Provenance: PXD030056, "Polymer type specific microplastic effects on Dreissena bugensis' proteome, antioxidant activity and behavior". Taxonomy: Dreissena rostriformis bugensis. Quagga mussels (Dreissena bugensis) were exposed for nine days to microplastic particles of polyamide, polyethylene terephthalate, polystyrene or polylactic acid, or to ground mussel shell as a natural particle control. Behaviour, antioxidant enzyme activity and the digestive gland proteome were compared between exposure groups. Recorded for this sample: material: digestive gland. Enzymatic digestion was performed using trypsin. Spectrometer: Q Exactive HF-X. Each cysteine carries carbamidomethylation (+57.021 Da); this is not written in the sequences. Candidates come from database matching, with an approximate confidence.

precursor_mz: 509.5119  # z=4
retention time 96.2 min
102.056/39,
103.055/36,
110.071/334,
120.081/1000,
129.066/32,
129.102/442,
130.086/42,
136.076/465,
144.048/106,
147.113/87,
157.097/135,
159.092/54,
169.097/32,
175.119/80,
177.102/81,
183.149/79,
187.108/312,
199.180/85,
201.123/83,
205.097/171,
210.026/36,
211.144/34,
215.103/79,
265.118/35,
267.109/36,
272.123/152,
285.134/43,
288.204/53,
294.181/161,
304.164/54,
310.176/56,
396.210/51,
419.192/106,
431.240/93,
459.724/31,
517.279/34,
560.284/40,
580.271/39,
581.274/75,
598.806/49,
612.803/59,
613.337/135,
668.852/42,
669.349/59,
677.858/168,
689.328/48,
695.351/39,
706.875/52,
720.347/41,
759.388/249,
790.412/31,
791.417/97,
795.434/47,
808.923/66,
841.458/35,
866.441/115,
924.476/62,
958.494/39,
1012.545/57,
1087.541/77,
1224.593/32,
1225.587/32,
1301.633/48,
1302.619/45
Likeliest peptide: FGVDVYEGRPLLEEHFK
Match confidence: very strong
Formula: C95H139N23O27
Error: -1.3 ppm
Matched intensity: 74%
Backbone bonds with an ion: 12 of 16
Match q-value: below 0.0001
Measured neutral mass: 2034.018 Da
Matched peaks: 102.056 -> imm E; 110.071 -> imm H; 120.081 -> imm F; 129.102 -> y(1)-H2O; 130.086 -> y(1)-NH3; 136.076 -> imm Y; 147.113 -> y(1); 157.097 -> int. GV; 177.102 -> a(2); 183.149 -> int. PL-CO; 187.108 -> int. VD-CO; 205.097 -> b(2); 211.144 -> int. PL; 215.103 -> int. VD; 267.109 -> int. EH; 272.123 -> int. GVD; 285.134 -> int. HF; 294.181 -> y(2); 304.164 -> b(3); 419.192 -> b(4); 431.240 -> y(3); 560.284 -> y(4); 613.337 -> y(10)²⁺; 668.852 -> y(11)-H2O²⁺; 669.349 -> y(11)-NH3²⁺; 677.858 -> y(11)²⁺; 689.328 -> y(5); 759.388 -> y(12)²⁺; 808.923 -> y(13)²⁺; 866.441 -> y(14)²⁺; 1012.545 -> y(8)